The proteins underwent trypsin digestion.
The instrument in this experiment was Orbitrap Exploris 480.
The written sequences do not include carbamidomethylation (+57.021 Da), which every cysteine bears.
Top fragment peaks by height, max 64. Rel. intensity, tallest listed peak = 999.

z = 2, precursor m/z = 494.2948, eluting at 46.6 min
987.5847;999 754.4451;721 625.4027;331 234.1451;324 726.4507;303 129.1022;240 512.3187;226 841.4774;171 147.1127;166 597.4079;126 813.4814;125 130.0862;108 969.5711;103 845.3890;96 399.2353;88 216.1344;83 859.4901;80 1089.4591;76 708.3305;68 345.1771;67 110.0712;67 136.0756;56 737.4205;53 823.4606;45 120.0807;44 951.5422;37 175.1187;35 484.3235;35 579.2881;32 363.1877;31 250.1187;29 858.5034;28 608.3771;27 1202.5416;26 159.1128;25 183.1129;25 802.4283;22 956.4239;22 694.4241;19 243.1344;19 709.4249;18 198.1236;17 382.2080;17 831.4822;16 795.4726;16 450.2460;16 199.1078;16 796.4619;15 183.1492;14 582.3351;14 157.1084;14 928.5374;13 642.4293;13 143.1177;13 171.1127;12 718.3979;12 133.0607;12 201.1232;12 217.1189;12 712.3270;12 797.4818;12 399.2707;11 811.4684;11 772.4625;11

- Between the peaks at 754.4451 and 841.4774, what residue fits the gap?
  The spacing of 87.0323 matches serine (S), whose residue mass is 87.0320.

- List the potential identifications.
  RIEILESK
Chance of being right: 0.99
Other possibilities: none

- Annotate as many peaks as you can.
  129.1022 y1-H2O+
130.0862 y1-NH3+
147.1127 y1+
216.1344 y2-H2O+
217.1189 y2-NH3+
234.1451 y2+
243.1344 IE internal
345.1771 y3-H2O+
363.1877 y3+
382.2080 b3-NH3+
399.2353 b3+
484.3235 a4+
512.3187 b4+
597.4079 a5+
608.3771 b5-NH3+
625.4027 b5+
718.3979 y6+
726.4507 a6+
737.4205 b6-NH3+
754.4451 b6+
813.4814 a7+
823.4606 b7-H2O+
831.4822 y7+
841.4774 b7+
987.5847 precursor+

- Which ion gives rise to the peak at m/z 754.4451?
  m/z 754.4451 is assigned as b6+, that is, the first 6 residues (RIEILE), charge 1+.

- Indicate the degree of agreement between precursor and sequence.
  Calculated m/z 494.2953 implies an error of -1.0 ppm.

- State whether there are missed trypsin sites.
  The sequence shows 1: after R1.

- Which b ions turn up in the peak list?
  b3, b4, b5, b6 and b7.